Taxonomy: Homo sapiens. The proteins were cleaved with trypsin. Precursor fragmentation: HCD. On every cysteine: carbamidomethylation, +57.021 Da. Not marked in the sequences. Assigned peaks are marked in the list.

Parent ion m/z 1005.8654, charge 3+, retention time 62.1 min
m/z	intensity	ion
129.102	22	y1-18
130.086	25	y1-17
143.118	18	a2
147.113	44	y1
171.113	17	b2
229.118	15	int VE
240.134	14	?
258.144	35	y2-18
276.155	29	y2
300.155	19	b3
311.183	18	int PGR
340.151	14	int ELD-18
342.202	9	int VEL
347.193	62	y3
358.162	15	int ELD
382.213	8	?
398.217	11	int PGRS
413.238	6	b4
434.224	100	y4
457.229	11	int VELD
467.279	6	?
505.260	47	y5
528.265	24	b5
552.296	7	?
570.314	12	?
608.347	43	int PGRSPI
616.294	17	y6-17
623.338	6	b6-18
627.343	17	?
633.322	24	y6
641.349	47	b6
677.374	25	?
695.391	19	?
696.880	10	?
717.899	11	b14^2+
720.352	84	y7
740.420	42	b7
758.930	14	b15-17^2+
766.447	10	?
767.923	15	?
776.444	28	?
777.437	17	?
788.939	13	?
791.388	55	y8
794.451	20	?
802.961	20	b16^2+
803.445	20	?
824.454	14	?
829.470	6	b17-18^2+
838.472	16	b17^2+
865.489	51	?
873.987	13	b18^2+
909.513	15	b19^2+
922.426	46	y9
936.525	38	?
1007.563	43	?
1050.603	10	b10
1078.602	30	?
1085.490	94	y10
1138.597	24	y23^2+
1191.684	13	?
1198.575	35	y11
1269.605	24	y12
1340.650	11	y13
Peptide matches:
  AVELDLVPGRSPISVAAAAIYMASQASAEK, 99%
PTMs: none
Error: -0.1 ppm
Bonds covered: 22 of 29
Protein: Transcription initiation factor IIB (GTF2B, Q00403)
Precursor neutral mass: 3014.574 Da